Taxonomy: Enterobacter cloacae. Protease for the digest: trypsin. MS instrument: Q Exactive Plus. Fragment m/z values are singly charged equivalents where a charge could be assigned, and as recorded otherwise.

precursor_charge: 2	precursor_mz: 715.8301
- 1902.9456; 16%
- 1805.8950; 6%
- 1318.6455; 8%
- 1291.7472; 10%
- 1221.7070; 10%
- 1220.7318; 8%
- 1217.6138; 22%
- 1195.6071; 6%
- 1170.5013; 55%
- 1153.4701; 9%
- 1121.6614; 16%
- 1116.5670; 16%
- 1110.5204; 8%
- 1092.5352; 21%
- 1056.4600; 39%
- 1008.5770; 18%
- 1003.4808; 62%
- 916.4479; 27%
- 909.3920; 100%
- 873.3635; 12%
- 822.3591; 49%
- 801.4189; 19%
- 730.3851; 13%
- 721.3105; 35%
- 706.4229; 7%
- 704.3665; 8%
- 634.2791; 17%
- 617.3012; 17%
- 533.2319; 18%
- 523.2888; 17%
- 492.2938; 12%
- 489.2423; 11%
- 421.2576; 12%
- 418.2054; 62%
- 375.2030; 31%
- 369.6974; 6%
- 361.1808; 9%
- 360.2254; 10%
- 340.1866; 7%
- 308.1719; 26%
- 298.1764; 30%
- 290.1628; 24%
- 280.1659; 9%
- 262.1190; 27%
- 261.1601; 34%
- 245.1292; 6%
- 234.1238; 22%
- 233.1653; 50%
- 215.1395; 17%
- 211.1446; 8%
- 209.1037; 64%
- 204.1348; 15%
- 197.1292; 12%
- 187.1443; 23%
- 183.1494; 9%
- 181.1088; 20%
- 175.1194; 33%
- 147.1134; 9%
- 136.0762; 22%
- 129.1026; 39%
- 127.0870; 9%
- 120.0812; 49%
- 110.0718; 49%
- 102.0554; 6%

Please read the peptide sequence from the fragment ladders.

Precursor: m/z 715.8301; charge: 2+; neutral mass: 1429.646 Da.

y ladder from the C-terminus, baseline water + proton = 19.018:
y1 175.1194: +156.1016 = R
y(n) 361.1808: +186.0614 = possibly W, or A + D, or E + G
y(n) 418.2054: +57.0246 = G
y(n) 533.2319: +115.0265 = perhaps D
y(n) 634.2791: +101.0472 = T
y(n) 721.3105: +87.0314 = S
y(n) 822.3591: +101.0486 = T
y(n) 909.3920: +87.0329 = S
y(n) 1056.4600: +147.0680 = F
y(n) 1170.5013: +114.0413 = N
Interval from the last y ion to the full peptide (MH+): 260.15 = possibly F + L/I

b series (read from the N-terminus; start 1.007, a proton):
b2 261.1601: +260.1528 = possibly F + L/I
b3 375.2030: +114.0429 = N

Result: (260.1528 Da)NFSTST(115.0265 Da)G(186.0614 Da)R, incomplete where a mass is shown.

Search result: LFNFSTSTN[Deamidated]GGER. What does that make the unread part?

260.1528: LF, 260.152 by calculation
115.0265: N[Deamidated], 115.027 by calculation
186.0614: GE, 186.064 by calculation
Whole peptide: calculated 1429.647 Da, measured 1429.646.

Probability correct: 0.99
Interpreted peaks:
- 102.0554: Imm-E
- 120.0812: Imm-F
- 175.1194: y1
- 233.1653: a2
- 234.1238: int. FN-CO
- 261.1601: b2
- 262.1190: int. FN
- 361.1808: y3
- 375.2030: b3
- 418.2054: y4
- 533.2319: y5
- 634.2791: y6
- 721.3105: y7
- 822.3591: y8
- 909.3920: y9
- 1056.4600: y10
- 1153.4701: y11-NH3
- 1170.5013: y11